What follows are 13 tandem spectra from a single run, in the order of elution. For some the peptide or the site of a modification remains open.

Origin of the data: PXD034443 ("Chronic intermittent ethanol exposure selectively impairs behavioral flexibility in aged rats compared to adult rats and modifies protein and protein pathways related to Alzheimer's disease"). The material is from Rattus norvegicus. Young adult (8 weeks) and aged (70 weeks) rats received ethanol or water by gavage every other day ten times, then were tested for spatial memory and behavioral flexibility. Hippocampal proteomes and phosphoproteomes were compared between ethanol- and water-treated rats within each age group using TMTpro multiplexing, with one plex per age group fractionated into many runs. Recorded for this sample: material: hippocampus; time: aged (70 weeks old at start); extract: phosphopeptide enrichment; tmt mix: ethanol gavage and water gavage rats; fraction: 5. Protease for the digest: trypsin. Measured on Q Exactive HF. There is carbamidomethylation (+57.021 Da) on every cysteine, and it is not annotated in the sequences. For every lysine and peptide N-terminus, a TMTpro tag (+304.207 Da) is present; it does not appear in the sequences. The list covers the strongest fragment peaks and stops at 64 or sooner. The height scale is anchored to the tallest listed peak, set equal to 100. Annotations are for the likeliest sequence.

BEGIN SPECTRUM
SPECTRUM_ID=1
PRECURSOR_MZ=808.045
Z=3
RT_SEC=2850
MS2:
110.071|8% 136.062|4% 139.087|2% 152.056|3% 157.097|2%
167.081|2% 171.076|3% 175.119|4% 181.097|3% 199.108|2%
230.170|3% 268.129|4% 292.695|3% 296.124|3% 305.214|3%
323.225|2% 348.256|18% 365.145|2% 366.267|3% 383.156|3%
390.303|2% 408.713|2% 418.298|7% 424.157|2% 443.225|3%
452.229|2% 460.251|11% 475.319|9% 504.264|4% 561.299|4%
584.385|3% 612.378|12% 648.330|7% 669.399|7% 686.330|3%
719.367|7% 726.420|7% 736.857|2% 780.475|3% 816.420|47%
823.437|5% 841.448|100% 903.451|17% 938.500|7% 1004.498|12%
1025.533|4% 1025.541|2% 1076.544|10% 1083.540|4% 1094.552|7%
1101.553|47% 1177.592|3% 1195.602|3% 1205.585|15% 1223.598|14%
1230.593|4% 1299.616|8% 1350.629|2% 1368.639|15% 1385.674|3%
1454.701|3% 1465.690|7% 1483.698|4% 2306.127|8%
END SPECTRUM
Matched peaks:
- 841.448: b6
- 816.420: y8
- 1101.553: y11
- 903.451: y9
- 1223.598: b10-H3PO4
- 612.378: b3
- 1004.498: y10
- 460.251: y4
- 475.319: b2
- 110.071: imm H
- 1299.616: y13-H3PO4
- 719.367: y7
- 938.500: b7
- 648.330: y6
- 726.420: b5
- 418.298: b1
- 669.399: b4
- 1094.552: b9-H3PO4
- 823.437: b6-H2O
- 504.264: b8-H2O²⁺
- 561.299: y5
- 175.119: y1
- 1083.540: y11-H2O
- 1025.533: b8
- 1483.698: y15-H3PO4
- 1230.593: y12
- 305.214: whole tag
- 181.097: int(PT-H2O)
- 443.225: y4-NH3
- 584.385: a3
- 199.108: int(PT)
- 408.713: y8²⁺
- 390.303: a1
- 452.229: y9²⁺
Peptide: IGHGGDPSS[Phospho]EPTSPASTPSTR - more likely than not, 80%; else IGHGGDPS[Phospho]SEPTSPASTPSTR - less likely, 20%
The site of the modification is ambiguous.

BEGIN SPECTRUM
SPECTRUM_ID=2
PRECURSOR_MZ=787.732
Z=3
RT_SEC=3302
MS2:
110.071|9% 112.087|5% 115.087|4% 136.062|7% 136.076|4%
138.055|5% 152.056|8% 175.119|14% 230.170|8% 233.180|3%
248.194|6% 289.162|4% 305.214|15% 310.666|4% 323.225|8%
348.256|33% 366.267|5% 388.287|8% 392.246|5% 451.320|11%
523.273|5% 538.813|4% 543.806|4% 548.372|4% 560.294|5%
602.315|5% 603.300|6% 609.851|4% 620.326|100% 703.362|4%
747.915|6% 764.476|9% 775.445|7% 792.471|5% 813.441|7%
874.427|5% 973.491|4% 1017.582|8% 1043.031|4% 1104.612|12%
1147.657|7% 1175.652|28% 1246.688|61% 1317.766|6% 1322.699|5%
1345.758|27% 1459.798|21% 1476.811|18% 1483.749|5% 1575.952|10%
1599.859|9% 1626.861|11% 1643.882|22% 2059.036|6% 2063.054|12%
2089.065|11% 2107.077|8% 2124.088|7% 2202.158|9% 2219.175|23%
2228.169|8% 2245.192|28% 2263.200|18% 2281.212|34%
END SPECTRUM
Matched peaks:
- 620.326: y5
- 1246.688: b9
- 1175.652: b8
- 1345.758: b10
- 1643.882: b13-H3PO4
- 1459.798: b11
- 305.214: whole tag
- 175.119: y1
- 1104.612: b7
- 110.071: imm H
- 764.476: a4
- 1017.582: b6
- 1147.657: a8
- 775.445: b4-NH3
- 603.300: y5-NH3
- 1317.766: a10
- 523.273: y4
- 112.087: imm R-NH3
- 792.471: b4
- 310.666: y5²⁺
- 289.162: y2
- 703.362: y6-H3PO4
- 543.806: b7-H2O²⁺
Peptide: RLSMPQSAAVNTT[Phospho]PPHNR - almost certain, 98%

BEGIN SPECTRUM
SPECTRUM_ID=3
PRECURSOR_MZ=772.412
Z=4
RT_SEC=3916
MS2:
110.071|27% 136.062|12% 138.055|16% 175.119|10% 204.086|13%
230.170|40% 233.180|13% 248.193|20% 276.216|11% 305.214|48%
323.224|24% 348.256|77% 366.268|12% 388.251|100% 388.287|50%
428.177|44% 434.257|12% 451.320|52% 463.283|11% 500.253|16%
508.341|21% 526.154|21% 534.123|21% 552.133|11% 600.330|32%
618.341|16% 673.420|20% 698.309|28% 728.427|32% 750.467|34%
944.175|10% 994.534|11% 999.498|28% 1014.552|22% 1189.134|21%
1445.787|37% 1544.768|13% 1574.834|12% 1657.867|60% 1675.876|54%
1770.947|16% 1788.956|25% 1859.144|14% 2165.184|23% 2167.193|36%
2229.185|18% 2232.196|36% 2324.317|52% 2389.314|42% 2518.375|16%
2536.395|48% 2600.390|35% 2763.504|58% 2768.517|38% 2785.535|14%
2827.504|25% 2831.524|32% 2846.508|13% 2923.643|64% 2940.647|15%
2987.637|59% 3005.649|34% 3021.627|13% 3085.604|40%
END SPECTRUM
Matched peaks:
- 451.320: y1
- 305.214: whole tag
- 2389.314: y13
- 750.467: y4
- 600.330: b3-H3PO4
- 698.309: b3
- 508.341: y2
- 1859.144: y8
- 994.534: y6
Peptide: T[Phospho]PN[Deamidated]GPNM[Oxidation]DKKEDLEGK - about even, 60%

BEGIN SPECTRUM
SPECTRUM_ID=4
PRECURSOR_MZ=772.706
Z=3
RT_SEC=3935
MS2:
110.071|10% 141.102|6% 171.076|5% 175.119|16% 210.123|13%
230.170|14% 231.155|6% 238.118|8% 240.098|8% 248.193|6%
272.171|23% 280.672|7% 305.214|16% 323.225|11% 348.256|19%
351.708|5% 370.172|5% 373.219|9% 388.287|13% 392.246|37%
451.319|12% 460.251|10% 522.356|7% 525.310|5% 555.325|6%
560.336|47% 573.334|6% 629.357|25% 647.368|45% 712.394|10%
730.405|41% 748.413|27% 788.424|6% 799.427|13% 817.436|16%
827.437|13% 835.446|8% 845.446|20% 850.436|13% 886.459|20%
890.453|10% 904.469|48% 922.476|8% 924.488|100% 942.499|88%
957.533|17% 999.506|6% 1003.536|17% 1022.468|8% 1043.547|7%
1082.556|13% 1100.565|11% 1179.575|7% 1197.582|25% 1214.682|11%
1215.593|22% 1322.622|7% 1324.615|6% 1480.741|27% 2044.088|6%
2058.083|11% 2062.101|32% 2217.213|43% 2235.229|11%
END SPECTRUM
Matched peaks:
- 924.488: y9-H2O
- 942.499: y9
- 904.469: b7-H3PO4
- 560.336: b3
- 647.368: b4
- 730.405: b5-H2O
- 392.246: b1
- 748.413: b5
- 1197.582: y12-H2O
- 629.357: b4-H2O
- 272.171: y2
- 1215.593: y12
- 845.446: y8
- 1003.536: b8-H3PO4
- 305.214: whole tag
- 817.436: b6-H2O
- 175.119: y1
- 827.437: y8-H2O
- 1082.556: y11-H2O
- 1100.565: y11
- 460.251: y4
- 373.219: y3
- 835.446: b6
- 1043.547: y10
- 555.325: y5-H2O
- 788.424: y7
- 573.334: y5
- 370.172: int(PGSQ)
Peptide: SPASTSS[Phospho]VN[Deamidated]GTPGSQLSTPR - highly likely, 90%

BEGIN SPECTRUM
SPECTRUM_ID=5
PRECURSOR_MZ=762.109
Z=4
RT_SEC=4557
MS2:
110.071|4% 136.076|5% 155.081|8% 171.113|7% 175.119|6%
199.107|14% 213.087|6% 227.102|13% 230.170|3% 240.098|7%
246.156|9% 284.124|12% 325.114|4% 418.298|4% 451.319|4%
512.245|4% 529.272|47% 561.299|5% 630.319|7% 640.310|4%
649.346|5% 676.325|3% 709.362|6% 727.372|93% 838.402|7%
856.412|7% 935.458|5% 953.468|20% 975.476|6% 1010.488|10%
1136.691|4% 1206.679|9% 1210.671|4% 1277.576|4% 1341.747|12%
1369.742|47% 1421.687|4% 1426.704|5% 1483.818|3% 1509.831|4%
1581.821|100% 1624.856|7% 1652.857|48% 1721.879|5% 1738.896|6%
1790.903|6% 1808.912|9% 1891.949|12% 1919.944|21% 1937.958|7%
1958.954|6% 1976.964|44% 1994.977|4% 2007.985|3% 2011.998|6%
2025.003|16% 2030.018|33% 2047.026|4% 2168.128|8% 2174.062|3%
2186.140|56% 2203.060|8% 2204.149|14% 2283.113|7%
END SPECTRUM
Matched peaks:
- 1581.821: b11
- 727.372: y7
- 1652.857: b12
- 529.272: y5
- 1369.742: b9
- 953.468: y9
- 199.107: int(PT)
- 227.102: int(PE)
- 284.124: int(PDA)
- 1341.747: a9
- 1010.488: y10
- 1808.912: b14-H3PO4
- 246.156: y2
- 1206.679: b8
- 155.081: int(GP)
- 1624.856: a12
- 838.402: y8-H2O
- 171.113: int(PT-CO)
- 630.319: y6
- 856.412: y8
- 1937.958: b15-H3PO4
- 175.119: y1
- 213.087: int(PD)
- 709.362: y7-H2O
- 935.458: y9-H2O
- 136.076: imm Y
- 1721.879: b13-H3PO4
- 1994.977: b16-H3PO4
- 418.298: b1
- 512.245: y5-NH3
Peptide: IVERPYSGYPDAS[Phospho]SEGPEPTPGEAR - about even, 50%; else IVERPYSGYPDASS[Phospho]EGPEPTPGEAR - about even, 45%
The site of the modification is ambiguous.

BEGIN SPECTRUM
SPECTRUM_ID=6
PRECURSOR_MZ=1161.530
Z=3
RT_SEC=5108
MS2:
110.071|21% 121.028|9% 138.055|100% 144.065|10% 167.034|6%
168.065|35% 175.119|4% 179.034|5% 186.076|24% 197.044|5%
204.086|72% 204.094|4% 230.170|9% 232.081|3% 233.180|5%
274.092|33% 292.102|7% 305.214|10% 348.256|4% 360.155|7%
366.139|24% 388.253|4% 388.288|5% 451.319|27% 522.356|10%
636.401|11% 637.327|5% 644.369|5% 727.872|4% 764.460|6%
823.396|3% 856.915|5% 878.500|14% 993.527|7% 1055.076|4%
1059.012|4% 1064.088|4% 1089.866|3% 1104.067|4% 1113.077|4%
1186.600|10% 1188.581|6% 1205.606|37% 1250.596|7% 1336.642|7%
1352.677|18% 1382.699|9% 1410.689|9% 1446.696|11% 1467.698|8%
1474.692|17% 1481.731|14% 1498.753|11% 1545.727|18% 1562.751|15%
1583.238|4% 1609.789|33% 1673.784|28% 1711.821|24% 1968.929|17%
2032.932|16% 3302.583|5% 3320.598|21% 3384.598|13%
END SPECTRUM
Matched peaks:
- 1205.606: y8
- 1673.784: b14-H3PO4
- 451.319: y1
- 1711.821: y12
- 110.071: imm H
- 1545.727: b13-H3PO4
- 1352.677: y9
- 1474.692: b12-H3PO4
- 2032.932: b17-H3PO4
- 878.500: y5
- 636.401: y3
- 522.356: y2
- 305.214: whole tag
- 1467.698: y10
- 993.527: y6
- 1250.596: b10-H3PO4
- 360.155: int(PFD)
- 1188.581: y8-NH3
- 764.460: y4
- 644.369: b4-CH4SO
- 637.327: b3
- 1059.012: y16-H2O²⁺
Peptide: M[Oxidation]GQAGSTIS[Phospho]N[Deamidated]SHAQPFDFPDDNQNAK - highly likely, 90%

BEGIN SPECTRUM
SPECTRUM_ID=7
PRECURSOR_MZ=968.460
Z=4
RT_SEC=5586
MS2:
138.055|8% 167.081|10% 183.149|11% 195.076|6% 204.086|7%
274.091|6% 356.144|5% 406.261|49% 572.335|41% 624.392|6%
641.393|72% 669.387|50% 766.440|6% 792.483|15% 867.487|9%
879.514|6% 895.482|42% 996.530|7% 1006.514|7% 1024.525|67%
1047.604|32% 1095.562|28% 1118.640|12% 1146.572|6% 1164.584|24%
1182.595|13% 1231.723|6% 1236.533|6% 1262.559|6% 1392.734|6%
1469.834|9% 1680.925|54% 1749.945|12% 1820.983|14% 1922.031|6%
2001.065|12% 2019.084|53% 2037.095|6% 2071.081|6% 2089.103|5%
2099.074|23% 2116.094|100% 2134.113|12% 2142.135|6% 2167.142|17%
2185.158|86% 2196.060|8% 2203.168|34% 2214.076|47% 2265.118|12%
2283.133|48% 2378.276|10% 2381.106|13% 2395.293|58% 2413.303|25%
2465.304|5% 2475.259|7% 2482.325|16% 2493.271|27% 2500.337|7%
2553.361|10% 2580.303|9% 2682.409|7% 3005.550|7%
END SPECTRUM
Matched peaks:
- 1024.525: b7-H3PO4
- 1680.925: y16
- 2019.084: y20-H3PO4
- 669.387: b4-H3PO4
- 406.261: b1
- 2283.133: y22-H3PO4
- 895.482: b6-H3PO4
- 572.335: b3-H3PO4
- 1047.604: y10
- 1095.562: b8-H3PO4
- 2493.271: y24-H3PO4
- 792.483: y7
- 1820.983: y18-H3PO4
- 1182.595: b9-H3PO4
- 2381.106: y22
- 1749.945: y17-H3PO4
- 1118.640: y11
- 2580.303: y25-H3PO4
- 1469.834: y14
- 1392.734: b11-H3PO4
- 624.392: y5
- 1262.559: b9-H2O
- 1231.723: y12
- 879.514: y8
- 766.440: b5-H3PO4
- 1922.031: y19-H3PO4
- 356.144: int(PEE)
Peptide: TPS[Phospho]PPEEASPLPS[Phospho]PTAS[Phospho]PNHTLAPASPAPVRPR - highly likely, 95%

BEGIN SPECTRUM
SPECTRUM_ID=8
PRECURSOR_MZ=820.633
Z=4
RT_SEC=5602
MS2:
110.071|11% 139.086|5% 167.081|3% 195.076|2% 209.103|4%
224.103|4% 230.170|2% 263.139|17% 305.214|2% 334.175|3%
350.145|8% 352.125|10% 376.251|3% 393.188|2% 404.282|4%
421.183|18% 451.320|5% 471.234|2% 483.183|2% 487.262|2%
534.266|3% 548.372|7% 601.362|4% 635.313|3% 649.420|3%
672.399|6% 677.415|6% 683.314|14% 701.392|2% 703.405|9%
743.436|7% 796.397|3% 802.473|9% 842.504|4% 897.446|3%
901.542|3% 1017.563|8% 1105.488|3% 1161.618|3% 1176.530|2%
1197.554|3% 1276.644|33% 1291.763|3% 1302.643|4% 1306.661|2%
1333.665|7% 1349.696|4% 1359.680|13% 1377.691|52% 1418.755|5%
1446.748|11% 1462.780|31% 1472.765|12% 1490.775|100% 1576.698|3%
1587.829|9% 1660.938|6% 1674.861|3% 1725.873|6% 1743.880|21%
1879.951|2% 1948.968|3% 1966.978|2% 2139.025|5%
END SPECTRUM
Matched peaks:
- 1490.775: b12
- 1377.691: b11
- 1276.644: b10
- 1462.780: a12
- 1743.880: b15-H3PO4
- 421.183: int(PDHA)
- 263.139: y2
- 683.314: y6
- 1359.680: b11-H2O
- 1472.765: b12-H2O
- 110.071: imm H
- 1587.829: b13
- 350.145: int(PDH)
- 1017.563: b7
- 1349.696: a11
- 404.282: b1
- 209.103: int(HA)
- 796.397: y7
- 897.446: y8
- 1197.554: y11
- 1161.618: b9
- 334.175: y3
- 305.214: whole tag
- 471.234: y4
Peptide: VVGGREN[Deamidated]GSDTLPS[Phospho]SPGSGDQTLPDHAPF - highly likely, 90%

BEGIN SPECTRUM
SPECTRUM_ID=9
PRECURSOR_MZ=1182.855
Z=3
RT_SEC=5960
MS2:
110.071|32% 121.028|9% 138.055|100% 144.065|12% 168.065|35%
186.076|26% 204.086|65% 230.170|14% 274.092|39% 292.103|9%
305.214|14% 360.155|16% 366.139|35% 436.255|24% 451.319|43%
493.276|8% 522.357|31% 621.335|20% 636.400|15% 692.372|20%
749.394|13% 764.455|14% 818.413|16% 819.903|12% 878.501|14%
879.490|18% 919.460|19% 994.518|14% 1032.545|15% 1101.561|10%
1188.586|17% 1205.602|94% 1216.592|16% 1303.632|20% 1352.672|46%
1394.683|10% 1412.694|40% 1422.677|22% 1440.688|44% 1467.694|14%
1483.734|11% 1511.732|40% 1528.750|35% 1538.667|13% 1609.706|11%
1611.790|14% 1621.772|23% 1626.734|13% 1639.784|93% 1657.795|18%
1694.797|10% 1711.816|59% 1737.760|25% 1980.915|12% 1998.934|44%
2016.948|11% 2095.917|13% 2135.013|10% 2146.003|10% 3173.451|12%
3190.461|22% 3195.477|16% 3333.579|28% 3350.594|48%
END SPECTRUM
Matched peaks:
- 1205.602: y8
- 1711.816: y12
- 1352.672: y9
- 451.319: y1
- 110.071: imm H
- 522.357: y2
- 1737.760: b14-H3PO4
- 436.255: b1
- 692.372: b4
- 621.335: b3
- 919.460: b7-H3PO4
- 1188.586: y8-NH3
- 360.155: int(PFD)
- 818.413: b6-H2O
- 636.400: y3
- 1032.545: b8-H3PO4
- 305.214: whole tag
- 1467.694: y10
- 878.501: y5
- 764.455: y4
- 749.394: b5
- 1538.667: b12-H3PO4
- 1609.706: b13-H3PO4
- 2135.013: y16
- 1694.797: y12-NH3
- 493.276: b2
Peptide: MGQAGST[Phospho]IS[Phospho]N[Deamidated]SHAQPFDFPDDNQNAK - highly likely, 85%

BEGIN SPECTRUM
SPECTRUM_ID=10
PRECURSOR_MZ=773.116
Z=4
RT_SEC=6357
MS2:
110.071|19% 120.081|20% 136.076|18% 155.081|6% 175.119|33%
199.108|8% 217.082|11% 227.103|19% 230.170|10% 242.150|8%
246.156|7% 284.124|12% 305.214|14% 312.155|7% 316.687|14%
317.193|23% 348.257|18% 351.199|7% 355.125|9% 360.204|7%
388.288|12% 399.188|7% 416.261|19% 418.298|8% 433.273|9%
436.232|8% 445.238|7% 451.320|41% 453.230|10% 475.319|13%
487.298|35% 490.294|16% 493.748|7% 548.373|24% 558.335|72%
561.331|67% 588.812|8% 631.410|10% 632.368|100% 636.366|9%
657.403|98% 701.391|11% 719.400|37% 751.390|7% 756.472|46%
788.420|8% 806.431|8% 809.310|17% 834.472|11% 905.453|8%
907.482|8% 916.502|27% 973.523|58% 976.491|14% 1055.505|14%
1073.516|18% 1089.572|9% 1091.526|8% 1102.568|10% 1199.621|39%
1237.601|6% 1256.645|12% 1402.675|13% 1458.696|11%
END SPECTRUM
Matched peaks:
- 632.368: b5
- 657.403: y7
- 558.335: y6
- 561.331: b4
- 973.523: y10
- 756.472: y8
- 1199.621: y12
- 719.400: b6
- 487.298: y5
- 175.119: y1
- 916.502: y9
- 317.193: y3
- 227.103: int(PE)
- 416.261: y4
- 490.294: b3
- 305.214: whole tag
- 284.124: int(GPE)
- 1256.645: y13
- 1458.696: y15
- 217.082: int(TD)
- 701.391: b6-H2O
- 1102.568: y11
- 433.273: b2
- 806.431: b7
- 907.482: b8
- 788.420: b7-H2O
- 1091.526: b10-H2O
- 242.150: int(VAA)
- 199.108: int(PE-CO)
- 246.156: y2
- 155.081: int(GP)
Peptide: GAGAASSTDSLDT[Phospho]LSN[Deamidated]GPEGCVVAAVAAR - more likely than not, 80%

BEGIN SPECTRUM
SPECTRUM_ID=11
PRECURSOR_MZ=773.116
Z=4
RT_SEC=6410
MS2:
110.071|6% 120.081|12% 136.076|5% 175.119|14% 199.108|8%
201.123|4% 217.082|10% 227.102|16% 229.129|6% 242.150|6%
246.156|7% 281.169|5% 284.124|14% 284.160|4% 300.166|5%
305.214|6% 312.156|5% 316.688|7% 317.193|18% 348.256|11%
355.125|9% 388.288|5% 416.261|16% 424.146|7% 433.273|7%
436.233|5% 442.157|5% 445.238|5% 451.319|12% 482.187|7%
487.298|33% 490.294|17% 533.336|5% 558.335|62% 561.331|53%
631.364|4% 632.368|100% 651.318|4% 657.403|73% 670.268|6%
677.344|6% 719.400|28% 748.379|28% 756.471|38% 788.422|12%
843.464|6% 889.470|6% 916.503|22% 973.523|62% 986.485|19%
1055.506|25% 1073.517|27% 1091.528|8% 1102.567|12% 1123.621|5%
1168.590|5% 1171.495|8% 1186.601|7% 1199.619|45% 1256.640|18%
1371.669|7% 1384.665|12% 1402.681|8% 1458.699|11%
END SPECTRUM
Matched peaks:
- 632.368: b5
- 657.403: y7
- 973.523: y10
- 558.335: y6
- 561.331: b4
- 1199.619: y12
- 756.471: y8
- 487.298: y5
- 719.400: b6
- 916.503: y9
- 1256.640: y13
- 317.193: y3
- 490.294: b3
- 227.102: int(PE)
- 416.261: y4
- 175.119: y1
- 284.124: int(GPE)
- 1102.567: y11
- 788.422: b7-H2O
- 1458.699: y15
- 217.082: int(DT)
- 1171.495: b10-H2O
- 199.108: int(PE-CO)
- 1091.528: b10-H3PO4
- 1371.669: y14
- 246.156: y2
- 433.273: b2
- 242.150: int(VAA)
- 229.129: y2-NH3
- 305.214: whole tag
- 889.470: b8-H3PO4
- 533.336: a4
- 300.166: y3-NH3
- 201.123: int(SL)
Peptide: GAGAASST[Phospho]DSLDTLSN[Deamidated]GPEGCVVAAVAAR - highly likely, 90%

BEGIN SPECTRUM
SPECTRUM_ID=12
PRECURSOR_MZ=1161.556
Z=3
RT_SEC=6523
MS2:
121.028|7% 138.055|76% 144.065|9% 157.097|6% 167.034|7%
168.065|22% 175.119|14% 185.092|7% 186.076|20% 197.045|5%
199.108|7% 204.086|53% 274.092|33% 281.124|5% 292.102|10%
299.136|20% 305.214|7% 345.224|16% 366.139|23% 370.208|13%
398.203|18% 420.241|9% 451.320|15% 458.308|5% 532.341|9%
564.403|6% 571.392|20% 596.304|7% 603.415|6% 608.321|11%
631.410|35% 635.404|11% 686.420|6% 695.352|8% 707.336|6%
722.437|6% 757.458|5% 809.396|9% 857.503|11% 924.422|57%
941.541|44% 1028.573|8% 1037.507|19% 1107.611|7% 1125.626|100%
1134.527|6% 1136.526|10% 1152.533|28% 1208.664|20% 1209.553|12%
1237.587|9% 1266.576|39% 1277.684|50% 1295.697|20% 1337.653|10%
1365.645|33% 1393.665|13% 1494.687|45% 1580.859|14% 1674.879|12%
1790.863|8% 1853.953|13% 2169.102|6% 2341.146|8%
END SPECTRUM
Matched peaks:
- 1125.626: y11
- 924.422: b6
- 1494.687: b12
- 941.541: y9
- 1266.576: b10
- 1365.645: b11
- 1152.533: b8
- 1208.664: y12-H2O
- 299.136: int(PSN)
- 1295.697: y13-H3PO4
- 571.392: y5
- 1037.507: b7
- 398.203: int(PSNV)
- 345.224: y3
- 175.119: y1
- 1393.665: y13
- 1209.553: b9
- 608.321: b3
- 1337.653: a11
- 809.396: b5
- 420.241: b1
- 695.352: b4
- 1028.573: y10
- 1790.863: y17
- 185.092: int(PS)
- 596.304: int(PTPSNV)
- 199.108: int(PT)
- 305.214: whole tag
- 1107.611: y11-H2O
- 1134.527: b8-H2O
- 686.420: y6
- 157.097: int(GV)
- 281.124: int(PSN-H2O)
- 757.458: y7
- 458.308: y4
Peptide: DTSSNDIN[Deamidated]GGVEPTPSNVS[Phospho]TPSPSADLLGLR - highly likely, 90%

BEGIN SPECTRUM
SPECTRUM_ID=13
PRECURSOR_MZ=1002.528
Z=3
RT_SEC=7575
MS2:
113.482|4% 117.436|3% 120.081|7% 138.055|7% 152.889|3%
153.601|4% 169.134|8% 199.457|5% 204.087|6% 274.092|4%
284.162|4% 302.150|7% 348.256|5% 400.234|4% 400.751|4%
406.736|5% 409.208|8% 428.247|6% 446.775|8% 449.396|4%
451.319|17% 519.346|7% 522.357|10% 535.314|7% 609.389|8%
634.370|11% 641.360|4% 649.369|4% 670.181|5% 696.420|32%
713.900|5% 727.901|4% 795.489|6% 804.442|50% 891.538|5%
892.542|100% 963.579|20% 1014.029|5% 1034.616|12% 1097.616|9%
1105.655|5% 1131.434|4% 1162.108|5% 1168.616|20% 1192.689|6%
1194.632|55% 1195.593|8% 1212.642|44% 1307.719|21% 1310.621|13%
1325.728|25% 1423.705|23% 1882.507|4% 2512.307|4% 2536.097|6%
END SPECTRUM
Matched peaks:
- 892.542: y6
- 804.442: b5-H3PO4
- 1212.642: b9-H3PO4
- 696.420: y4
- 1325.728: b10-H3PO4
- 1423.705: b10
- 963.579: y7
- 451.319: y1
- 1310.621: b9
- 1034.616: y8
- 634.370: b3
- 522.357: y2
- 1097.616: b8-H3PO4
- 446.775: y6²⁺
- 1195.593: b8
- 409.208: int(PPVD)
- 609.389: y3
- 519.346: b2
- 120.081: imm F
- 1192.689: y10
- 795.489: y5
- 1105.655: y9
- 284.162: int(PVS)
Peptide: TIDTS[Phospho]PPVDIFATASAAAPVSSAK - more likely than not, 80%; else TIDT[Phospho]SPPVDIFATASAAAPVSSAK - less likely, 15%
The site of the modification is ambiguous.